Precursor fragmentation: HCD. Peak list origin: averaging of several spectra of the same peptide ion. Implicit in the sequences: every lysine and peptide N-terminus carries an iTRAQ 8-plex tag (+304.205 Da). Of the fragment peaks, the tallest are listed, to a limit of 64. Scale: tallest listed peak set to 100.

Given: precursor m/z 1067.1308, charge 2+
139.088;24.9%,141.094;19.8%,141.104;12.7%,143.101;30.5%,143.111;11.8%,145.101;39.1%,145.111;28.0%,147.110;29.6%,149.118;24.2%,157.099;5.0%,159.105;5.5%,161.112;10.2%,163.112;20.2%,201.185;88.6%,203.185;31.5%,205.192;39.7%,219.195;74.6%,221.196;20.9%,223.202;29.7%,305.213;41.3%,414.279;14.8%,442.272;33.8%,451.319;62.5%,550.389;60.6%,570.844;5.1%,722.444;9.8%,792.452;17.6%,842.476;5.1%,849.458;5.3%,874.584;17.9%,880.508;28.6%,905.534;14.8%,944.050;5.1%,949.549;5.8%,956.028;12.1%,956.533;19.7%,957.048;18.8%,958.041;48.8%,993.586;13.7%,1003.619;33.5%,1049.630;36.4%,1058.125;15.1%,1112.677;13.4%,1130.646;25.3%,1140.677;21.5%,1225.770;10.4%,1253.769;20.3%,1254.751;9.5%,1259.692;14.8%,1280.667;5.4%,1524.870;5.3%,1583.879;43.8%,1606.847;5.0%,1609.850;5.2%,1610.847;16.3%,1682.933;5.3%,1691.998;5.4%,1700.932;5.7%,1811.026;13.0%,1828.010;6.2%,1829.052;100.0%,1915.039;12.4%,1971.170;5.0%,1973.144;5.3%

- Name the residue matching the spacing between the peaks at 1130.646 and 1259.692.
  The gap comes to 129.046. The residue that fits is glutamate (E), residue mass 129.043.

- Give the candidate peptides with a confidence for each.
  HKEHLGTGDVK (99%)

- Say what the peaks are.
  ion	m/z
tag ion	305.213
a1	414.279
b1	442.272
y1	451.319
y2	550.389
y4	722.444
b9(2+)	792.452
b2	874.584
y6	880.508
y7	993.586
b3	1003.619
p-18(2+)	1058.125
a4	1112.677
y8	1130.646
b4	1140.677
a5	1225.770
b5	1253.769
y9	1259.692
b9	1583.879
b10	1682.933
y10	1691.998